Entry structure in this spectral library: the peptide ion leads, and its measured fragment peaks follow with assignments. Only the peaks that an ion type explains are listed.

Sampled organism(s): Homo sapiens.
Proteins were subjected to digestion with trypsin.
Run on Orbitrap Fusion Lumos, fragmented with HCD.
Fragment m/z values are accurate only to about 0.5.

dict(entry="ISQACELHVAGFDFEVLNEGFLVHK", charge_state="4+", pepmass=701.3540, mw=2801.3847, msms=[(120.12, 100, "imm F"), (129.08, 62, "y1-H2O"), (147.07, 31, "y1"), (173.16, 40, "a2"), (201.11, 66, "b2"), (284.13, 41, "y2"), (383.29, 24, "y3"), (491.22, 39, "b9 2+"), (555.27, 71, "b11 2+"), (686.53, 28, "b13 2+"), (745.32, 27, "b7"), (773.68, 70, "y13 2+"), (811.41, 29, "y7-H2O"), (829.38, 38, "y7"), (943.48, 86, "y8"), (944.49, 45, "y8 M+1"), (1056.55, 59, "y9"), (1057.50, 38, "y9 M+1"), (1155.56, 39, "y10"), (1156.61, 24, "y10 M+1")])
How sure: 99%